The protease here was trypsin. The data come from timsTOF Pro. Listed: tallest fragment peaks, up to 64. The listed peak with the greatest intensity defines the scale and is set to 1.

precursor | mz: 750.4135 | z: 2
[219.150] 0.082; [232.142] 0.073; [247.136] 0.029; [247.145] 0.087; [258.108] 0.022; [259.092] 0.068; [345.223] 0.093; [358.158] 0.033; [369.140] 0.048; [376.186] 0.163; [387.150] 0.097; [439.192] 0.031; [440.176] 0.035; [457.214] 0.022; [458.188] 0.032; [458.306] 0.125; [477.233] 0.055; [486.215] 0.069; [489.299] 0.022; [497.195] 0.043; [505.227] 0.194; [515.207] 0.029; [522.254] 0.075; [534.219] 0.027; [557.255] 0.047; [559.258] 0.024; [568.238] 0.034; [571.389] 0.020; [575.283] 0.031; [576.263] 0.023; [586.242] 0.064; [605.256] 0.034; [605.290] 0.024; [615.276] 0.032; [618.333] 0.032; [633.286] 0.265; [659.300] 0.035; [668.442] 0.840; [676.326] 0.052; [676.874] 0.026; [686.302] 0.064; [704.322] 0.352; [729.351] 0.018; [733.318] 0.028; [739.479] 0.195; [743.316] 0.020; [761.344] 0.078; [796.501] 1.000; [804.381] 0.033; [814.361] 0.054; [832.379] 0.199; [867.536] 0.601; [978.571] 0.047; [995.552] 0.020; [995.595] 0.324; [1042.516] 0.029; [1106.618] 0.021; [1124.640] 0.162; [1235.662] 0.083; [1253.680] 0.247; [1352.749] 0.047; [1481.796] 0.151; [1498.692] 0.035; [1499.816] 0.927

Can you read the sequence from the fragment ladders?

The uncharged mass of the precursor at m/z 750.4135 (2+) is 1498.812 Da.

Take water plus a proton (19.018) as the start and read the y series from the C-terminus:
y2 232.142: +213.124 = maybe G + R, or N + V; order not shown
y3 345.223: +113.081 = L/I
y4 458.306: +113.083 = L/I
y5 571.389: +113.083 = L/I
y6 668.442: +97.053 = P
y7 739.479: +71.037 = A
y8 796.501: +57.022 = G
y9 867.536: +71.035 = A
y10 995.595: +128.059 = Q
y11 1124.640: +129.045 = E
y12 1253.680: +129.040 = E
y13 1352.749: +99.069 = V
Last y -> MH+ (whole peptide): 147.07 = F

b series from the N-terminal end, starting value H+ (1.007):
b2 247.145: +246.138 = maybe F + V; order not shown
b3 376.186: +129.041 = E
b4 505.227: +129.041 = E
b5 633.286: +128.059 = Q
b6 704.322: +71.036 = A
b7 761.344: +57.022 = G
b8 832.379: +71.035 = A
b10 1042.516: +210.137 = maybe L/I + P; order not shown

Combined: FVEEQAGAPLLL[213.124]. These steps give only the mass of each gap. Leu and Ile weigh the same, so both are written L.

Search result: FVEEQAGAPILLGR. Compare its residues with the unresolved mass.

The gap of 213.124 is GR, calculated 213.123.
Whole peptide: calculated 1498.814 Da, measured 1498.812.

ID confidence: 99%
Fragment assignments: 232.142 y2 | 345.223 y3 | 458.306 y4 | 571.389 y5 | 668.442 y6 | 739.479 y7 | 796.501 y8 | 867.536 y9 | 995.595 y10 | 1124.640 y11 | 1253.680 y12 | 1352.749 y13 | 676.874 y13++ | 247.145 b2 | 376.186 b3 | 505.227 b4 | 633.286 b5 | 704.322 b6 | 761.344 b7 | 832.379 b8 | 1042.516 b10 | 978.571 y10-NH3 | 1106.618 y11-H2O | 1235.662 y12-H2O | 618.333 y12-H2O++ | 615.276 b5-H2O | 219.150 a2 | 477.233 a4 | 605.290 a5 | 676.326 a6 | 804.381 a8 | 1499.816 precursor | 258.108 int(EQ) | 259.092 int(EE) | 358.158 int(VEE) | 369.140 int(EEQ-H2O) | 387.150 int(EEQ) | 458.188 int(EEQA) | 486.215 int(VEEQ)